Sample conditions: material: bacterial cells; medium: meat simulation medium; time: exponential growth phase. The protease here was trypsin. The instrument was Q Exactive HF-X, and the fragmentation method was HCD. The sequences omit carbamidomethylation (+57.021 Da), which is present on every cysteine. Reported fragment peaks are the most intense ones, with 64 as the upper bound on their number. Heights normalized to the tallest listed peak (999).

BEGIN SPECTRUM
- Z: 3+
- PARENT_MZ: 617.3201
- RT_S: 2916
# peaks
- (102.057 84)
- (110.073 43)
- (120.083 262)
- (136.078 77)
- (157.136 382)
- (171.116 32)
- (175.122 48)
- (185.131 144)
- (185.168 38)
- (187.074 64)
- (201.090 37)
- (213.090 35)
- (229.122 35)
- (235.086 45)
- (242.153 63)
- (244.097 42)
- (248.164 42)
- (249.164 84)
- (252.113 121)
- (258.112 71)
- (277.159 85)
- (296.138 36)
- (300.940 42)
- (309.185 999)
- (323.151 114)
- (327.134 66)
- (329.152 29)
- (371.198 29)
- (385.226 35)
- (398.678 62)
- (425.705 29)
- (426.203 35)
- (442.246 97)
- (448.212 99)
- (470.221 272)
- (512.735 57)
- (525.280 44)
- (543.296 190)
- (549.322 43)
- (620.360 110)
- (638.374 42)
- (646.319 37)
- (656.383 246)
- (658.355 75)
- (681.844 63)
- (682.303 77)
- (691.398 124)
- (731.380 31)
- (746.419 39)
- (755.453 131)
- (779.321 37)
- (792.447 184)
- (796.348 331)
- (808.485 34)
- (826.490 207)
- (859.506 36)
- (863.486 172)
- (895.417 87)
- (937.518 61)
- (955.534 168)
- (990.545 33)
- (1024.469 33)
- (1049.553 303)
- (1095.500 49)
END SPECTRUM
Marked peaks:
248.16,y2
385.23,y3
442.25,y4
543.30,y5
656.38,y6
755.45,y7
826.49,y8
955.53,y9
252.11,b2
323.15,b3
470.22,b4
682.30,b6
796.35,b7
398.68,b7++
895.42,b8
448.21,b8++
1024.47,b9
512.74,b9++
1095.50,b10
525.28,y5-H2O
638.37,y6-H2O
808.49,y8-H2O
937.52,y9-H2O
235.09,b2-NH3
779.32,b7-NH3
171.12,AV internal
201.09,EA internal
213.09,PD internal
229.12,VE internal
296.14,TGH internal
327.13,PDN internal
329.15,DNV internal
426.20,PDNV internal
102.06,imm. E
110.07,imm. H
120.08,imm. F
Peptide matches:
#1 NHAFPDNVEAVLTGHTK: 99%
Elemental formula: C81H124N24O26
Mass error: +14.4 ppm
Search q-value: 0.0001
Protein: D-alanine aminotransferase (dat, A0A1D2L7U6)
Protein positions: 100-116
Organism: Brochothrix thermosphacta
Observed mass: 1848.938 Da
Order not fixed by the main ion series: N1-H2, P5-D6, T16-K17
Probable co-eluting peptide: AIGEATAANFLR (2+, m/z 617.34): y1 175.12, b2 185.13, b3 242.15, b4 371.20, y4 549.32, y5 620.36, y6 691.40, y7 792.45, y8 863.49, y10 1049.55